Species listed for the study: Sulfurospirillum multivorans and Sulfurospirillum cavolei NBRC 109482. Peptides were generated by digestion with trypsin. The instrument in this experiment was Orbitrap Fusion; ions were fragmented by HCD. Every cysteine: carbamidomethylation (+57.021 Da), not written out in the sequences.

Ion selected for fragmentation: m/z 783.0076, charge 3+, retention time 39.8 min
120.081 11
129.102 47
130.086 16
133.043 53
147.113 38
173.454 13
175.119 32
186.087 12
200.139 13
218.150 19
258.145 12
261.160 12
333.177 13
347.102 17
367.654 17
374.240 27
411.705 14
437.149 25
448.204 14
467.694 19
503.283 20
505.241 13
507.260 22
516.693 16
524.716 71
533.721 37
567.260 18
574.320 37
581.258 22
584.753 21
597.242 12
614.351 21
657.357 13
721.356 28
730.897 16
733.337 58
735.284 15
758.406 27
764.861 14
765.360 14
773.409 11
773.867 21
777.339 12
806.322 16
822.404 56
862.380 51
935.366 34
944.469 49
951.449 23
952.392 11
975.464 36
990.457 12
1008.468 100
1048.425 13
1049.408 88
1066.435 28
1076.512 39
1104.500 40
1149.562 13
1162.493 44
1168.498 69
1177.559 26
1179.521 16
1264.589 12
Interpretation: QGNWEHAENICGETM(+15.99)AENIK
Match confidence: 0.99
Alternatives: none found
Modifications: oxidation on M15
Precursor error: +0.2 ppm
Share of listed intensity explained: 68%
Bond coverage: 12 of 19
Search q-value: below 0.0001
From protein: Aldehyde ferredoxin oxidoreductase (aor, A0AA86AMM1)
Residues: 266-285
Order taken from the database: Q1-G2, N3-E8, N18-I19
Fragment ions: 1008.468: y9; 1049.408: b9-NH3; 524.716: b9-H2O^2+; 1168.498: y10; 822.404: y7; 133.043: immonium C(cam); 944.469: y9-CH4SO; 129.102: y1-H2O; 1162.493: b10-NH3; 1104.500: y10-CH4SO; 147.113: y1; 574.320: y5; 533.721: b9^2+; 935.366: b8-NH3; 1066.435: b9; 721.356: y6; 758.406: y7-CH4SO; 374.240: y3; 951.449: y8; 581.258: b10-H2O^2+; 584.753: y10^2+; 503.283: y4; 467.694: b8-H2O^2+; 347.102: int. CGE; 367.654: b6-H2O^2+; 806.322: b7-NH3; 1179.521: b10; 130.086: y1-NH3; 735.284: b6-NH3; 411.705: y7^2+; 1048.425: b9-H2O; 657.357: y6-CH4SO; 597.242: b5-H2O; 777.339: p-NH3^3+; 186.087: b2; 990.457: y9-H2O; 952.392: b8
Another precursor seems to contribute: VGSGSTTLEGEVDDAK [z=2] - 218.150: y2; 333.177: y3; 448.204: y4; 733.337: y7; 862.380: y8; 975.464: y9; 1076.512: y10; 1177.559: y11; 1264.589: y12